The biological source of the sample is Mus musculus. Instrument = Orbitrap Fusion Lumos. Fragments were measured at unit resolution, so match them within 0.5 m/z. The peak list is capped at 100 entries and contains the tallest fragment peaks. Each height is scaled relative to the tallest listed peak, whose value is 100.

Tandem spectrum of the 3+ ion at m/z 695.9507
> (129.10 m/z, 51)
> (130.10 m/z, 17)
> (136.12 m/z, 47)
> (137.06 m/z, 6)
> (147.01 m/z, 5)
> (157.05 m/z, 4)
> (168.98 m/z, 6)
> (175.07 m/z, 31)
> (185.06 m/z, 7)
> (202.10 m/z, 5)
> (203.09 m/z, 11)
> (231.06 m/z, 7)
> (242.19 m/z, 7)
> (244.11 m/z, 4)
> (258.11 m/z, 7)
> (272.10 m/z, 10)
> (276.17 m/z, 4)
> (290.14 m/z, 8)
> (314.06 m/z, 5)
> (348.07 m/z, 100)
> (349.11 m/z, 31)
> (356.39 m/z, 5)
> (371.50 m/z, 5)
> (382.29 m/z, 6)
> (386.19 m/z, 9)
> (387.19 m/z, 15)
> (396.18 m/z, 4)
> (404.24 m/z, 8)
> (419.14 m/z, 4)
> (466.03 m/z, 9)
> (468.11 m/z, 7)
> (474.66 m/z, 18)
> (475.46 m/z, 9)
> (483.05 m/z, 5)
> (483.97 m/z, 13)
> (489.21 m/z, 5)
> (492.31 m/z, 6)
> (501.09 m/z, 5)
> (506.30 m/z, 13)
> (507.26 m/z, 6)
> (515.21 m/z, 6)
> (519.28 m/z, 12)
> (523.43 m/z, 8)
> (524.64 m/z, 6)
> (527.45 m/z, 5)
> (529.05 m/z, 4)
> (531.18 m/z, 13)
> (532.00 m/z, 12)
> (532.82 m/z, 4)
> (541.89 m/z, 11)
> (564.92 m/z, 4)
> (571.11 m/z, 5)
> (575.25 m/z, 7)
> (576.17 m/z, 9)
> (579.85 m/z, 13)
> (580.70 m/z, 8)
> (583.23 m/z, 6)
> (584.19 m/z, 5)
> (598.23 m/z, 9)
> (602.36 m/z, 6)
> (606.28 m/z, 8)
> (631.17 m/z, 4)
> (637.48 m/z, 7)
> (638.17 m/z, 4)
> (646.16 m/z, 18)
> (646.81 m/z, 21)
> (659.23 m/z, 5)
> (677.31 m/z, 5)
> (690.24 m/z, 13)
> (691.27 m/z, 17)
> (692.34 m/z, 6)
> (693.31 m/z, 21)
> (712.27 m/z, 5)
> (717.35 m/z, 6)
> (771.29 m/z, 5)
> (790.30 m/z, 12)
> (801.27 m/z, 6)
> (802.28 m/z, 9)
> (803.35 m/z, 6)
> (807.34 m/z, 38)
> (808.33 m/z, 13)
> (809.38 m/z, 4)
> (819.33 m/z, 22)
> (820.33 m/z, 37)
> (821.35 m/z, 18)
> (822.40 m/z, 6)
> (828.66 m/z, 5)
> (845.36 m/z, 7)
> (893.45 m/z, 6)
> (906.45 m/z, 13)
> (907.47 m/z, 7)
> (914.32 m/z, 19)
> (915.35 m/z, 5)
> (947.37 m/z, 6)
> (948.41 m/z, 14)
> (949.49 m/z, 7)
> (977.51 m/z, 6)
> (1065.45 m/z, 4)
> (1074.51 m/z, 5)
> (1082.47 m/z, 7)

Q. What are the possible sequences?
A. DSEDNRQS(ph)PAVNSSDQEK
Assignment confidence: very strong
Other candidates: nothing close

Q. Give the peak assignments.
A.
mz,ion
147.01,y1 +K
276.17,y2 +E
519.28,y4 +DQ
606.28,y5 +S
693.31,y6 +S
807.34,y7 +N
906.45,y8 +V
489.21,y9(2+) +A
1074.51,y10 +P
820.33,y14(2+)
203.09,b2 +DS
717.35,b6
845.36,b7 +Q
129.10,y1-H2O
258.11,y2-H2O
386.19,y3-H2O
387.19,y3-NH3
790.30,y7-NH3
893.45,y16-H3PO4(2+)
185.06,b2-H2O
314.06,b3-H2O
914.32,b8-H3PO4
506.30,b9-H3PO4(2+)
1082.47,b10-H3PO4
541.89,b10-H3PO4(2+)
175.07,a2
690.24,prec-H2O(3+)
808.33,y7 M+1
907.47,y8 M+1
915.35,b8-H3PO4 M+1

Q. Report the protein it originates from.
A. RAB11-binding protein RELCH (Relch, Q148V7), residues 415 to 432.

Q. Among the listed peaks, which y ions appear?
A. y1, y2, y4, y5, y6, y7, y8, y9, y10 and y14.